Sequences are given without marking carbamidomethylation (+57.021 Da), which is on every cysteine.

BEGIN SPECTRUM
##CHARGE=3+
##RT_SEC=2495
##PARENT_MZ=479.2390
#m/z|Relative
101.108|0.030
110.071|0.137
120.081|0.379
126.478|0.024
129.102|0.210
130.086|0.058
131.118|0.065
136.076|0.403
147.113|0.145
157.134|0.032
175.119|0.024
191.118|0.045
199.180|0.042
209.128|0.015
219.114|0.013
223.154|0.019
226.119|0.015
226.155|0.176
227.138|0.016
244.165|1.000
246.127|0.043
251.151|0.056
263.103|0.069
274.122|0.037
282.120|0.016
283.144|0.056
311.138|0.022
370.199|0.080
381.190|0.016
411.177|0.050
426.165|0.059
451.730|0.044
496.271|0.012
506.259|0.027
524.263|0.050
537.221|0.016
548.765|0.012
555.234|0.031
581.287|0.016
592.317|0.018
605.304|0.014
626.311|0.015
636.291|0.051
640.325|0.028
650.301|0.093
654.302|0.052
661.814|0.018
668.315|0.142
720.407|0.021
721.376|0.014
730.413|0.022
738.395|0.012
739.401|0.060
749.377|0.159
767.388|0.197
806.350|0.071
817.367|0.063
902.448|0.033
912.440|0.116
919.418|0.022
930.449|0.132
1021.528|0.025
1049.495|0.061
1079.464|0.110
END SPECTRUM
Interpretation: LCLHGSVYFDPK (almost certain)
Mods: only the fixed ones; Calculated mass: 1434.6966 Da; Matched intensity: 81%; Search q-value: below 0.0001; From protein: Uncharacterized protein (SMACR_03336, A0A8S8ZG01); Order taken from the database: F9-D10
Explained peaks:
  147.113 y1
  244.165 y2
  506.259 y4
  912.440 y8
  1049.495 y9
  661.814 y11²⁺
  274.122 b2
  524.263 b4
  581.287 b5
  668.315 b6
  767.388 b7
  930.449 b8
  129.102 y1-H2O
  130.086 y1-NH3
  226.155 y2-H2O
  227.138 y2-NH3
  650.301 b6-H2O
  749.377 b7-H2O
  636.291 b11-H2O²⁺
  246.127 a2
  496.271 a4
  640.325 a6
  902.448 a8
  223.154 int LH-CO
  251.151 int LH
  263.103 int FD
  282.120 int HGS
  283.144 int YF-CO
  311.138 int YF
  381.190 int HGSV
  411.177 int CLH
  426.165 int YFD
  101.108 imm K
  110.071 imm H
  120.081 imm F
  136.076 imm Y

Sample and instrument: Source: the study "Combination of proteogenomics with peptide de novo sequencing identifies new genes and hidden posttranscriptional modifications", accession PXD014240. The sample comes from Sordaria macrospora. The sample: strain: R19027 (wild type); genotype: wild type; genome: PRJNA391581; material: mycelium; time: 7 days; medium: BMM liquid medium; method: trypsin digestion, pH 8. Cleavage enzyme: trypsin.